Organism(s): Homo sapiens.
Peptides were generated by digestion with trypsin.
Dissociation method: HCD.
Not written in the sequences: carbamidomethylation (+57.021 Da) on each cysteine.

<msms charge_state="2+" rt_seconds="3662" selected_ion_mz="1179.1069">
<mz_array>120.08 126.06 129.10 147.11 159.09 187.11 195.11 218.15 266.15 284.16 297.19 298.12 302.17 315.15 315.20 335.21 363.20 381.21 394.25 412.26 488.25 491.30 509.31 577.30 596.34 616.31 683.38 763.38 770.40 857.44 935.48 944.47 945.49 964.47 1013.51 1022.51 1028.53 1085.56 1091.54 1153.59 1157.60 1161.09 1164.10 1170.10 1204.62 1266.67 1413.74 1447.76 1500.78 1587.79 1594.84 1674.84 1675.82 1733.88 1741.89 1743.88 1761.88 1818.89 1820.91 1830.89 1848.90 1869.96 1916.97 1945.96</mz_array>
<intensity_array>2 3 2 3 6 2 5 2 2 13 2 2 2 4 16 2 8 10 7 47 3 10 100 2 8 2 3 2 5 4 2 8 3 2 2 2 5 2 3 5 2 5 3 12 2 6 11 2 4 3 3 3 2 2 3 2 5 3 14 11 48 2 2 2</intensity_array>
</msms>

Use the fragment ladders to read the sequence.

Precursor m/z 1179.1069 at 2+ works out to 2356.199 Da neutral mass.

In the y series, reading runs from the C-terminus and begins at water plus a proton (19.018):
y1 147.11: +128.09 = K
y2 218.15: +71.04 = A
y3 315.20: +97.05 = P
y4 412.26: +97.06 = P
y5 509.31: +97.05 = P
y6 596.34: +87.03 = S
y7 683.38: +87.04 = S
y8 770.40: +87.02 = S
y9 857.44: +87.04 = S
y10 944.47: +87.03 = S
y11 1091.54: +147.07 = F
y12 1204.62: +113.08 = L/I
y14 1447.76: +243.14 = perhaps D + K, or R + S (order unknown)
y15 1594.84: +147.08 = F
y16 1741.89: +147.05 = F
y17 1869.96: +128.07 = Q
What is left from the last y ion to MH+: 487.25 = a gap that this step does not resolve

b ladder, starting at 1.007 for a proton, read from the N-terminus:
b ion 302.17: +301.16 = a gap that this step does not resolve
b ion 488.25: +186.08 = W
b ion 616.31: +128.06 = Q
b ion 763.38: +147.07 = F
b ion 1153.59: +390.21 = a gap that this step does not resolve
b ion 1266.67: +113.08 = L/I
b ion 1413.74: +147.07 = F
b ion 1500.78: +87.04 = S
b ion 1674.84: +174.06 = possibly S + S
b ion 1761.88: +87.04 = S
b ion 1848.90: +87.02 = S
b ion 1945.96: +97.06 = P

These steps get as far as (301.16 Da)WQFF(243.14 Da)LFSSSSSPPPAK, leaving the gaps open. L stands for leucine or isoleucine, which have the same mass.

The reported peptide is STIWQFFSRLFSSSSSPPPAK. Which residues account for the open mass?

STI accounts for the 301.16 gap (calc. 301.164).
SR accounts for the 243.14 gap (calc. 243.133).
Total: 2356.185 Da calculated, 2356.199 Da from the precursor.

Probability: 99%
Interpreted peaks:
- 509.31: y5
- 1848.90: b16
- 412.26: y4
- 315.20: y3
- 1820.91: a16
- 284.16: b3-H2O
- 1170.10: precursor-H2O(2+)
- 1413.74: b11
- 1830.89: b16-H2O
- 363.20: internal PPPA
- 596.34: y6
- 944.47: y10
- 394.25: y4-H2O
- 1266.67: b10
- 159.09: imm(W)
- 770.40: y8
- 1153.59: b9
- 1761.88: b15
- 195.11: internal PP
- 1028.53: y18(2+)
- 1500.78: b12
- 857.44: y9
- 315.15: internal WQ
- 488.25: b4
- 1741.89: y16
- 1091.54: y11
- 683.38: y7
- 1587.79: b13
- 1594.84: y15
- 147.11: y1
- 1674.84: b14
- 266.15: internal PPA
- 1945.96: b17
- 302.17: b3
- 1447.76: y14
- 1869.96: y17
- 129.10: y1-H2O
- 218.15: y2
- 1733.88: a15
- 616.31: b5
- 297.19: y3-H2O
- 1204.62: y12
- 763.38: b6
- 964.47: b17-H2O(2+)
- 935.48: y17(2+)
- 120.08: imm(F)
- 1743.88: b15-H2O